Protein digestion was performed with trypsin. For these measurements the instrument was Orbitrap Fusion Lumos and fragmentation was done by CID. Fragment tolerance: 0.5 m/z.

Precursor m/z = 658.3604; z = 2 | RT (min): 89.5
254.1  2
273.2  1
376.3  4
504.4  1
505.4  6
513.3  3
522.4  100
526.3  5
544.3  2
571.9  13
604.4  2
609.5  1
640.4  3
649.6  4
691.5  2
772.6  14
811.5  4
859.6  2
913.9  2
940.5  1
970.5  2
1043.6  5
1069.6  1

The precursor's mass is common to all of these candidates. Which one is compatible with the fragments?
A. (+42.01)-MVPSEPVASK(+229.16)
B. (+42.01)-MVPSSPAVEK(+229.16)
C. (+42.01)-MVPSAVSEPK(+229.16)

B = (+42.01)-MVPSSPAVEK(+229.16). The b and y ions that match come to 7 for A, 12 for B and 7 for C.

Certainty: very high
Peak identities:
m/z 522.4: y8++
m/z 772.6: y5
m/z 571.9: y9++
m/z 505.4: y2
m/z 526.3: b5-H2O
m/z 1043.6: y8
m/z 649.6: prec-H2O++
m/z 811.5: b8
m/z 376.3: y1
m/z 513.3: y8-H2O++
m/z 544.3: b5
m/z 604.4: y3
m/z 940.5: b9
m/z 273.2: b2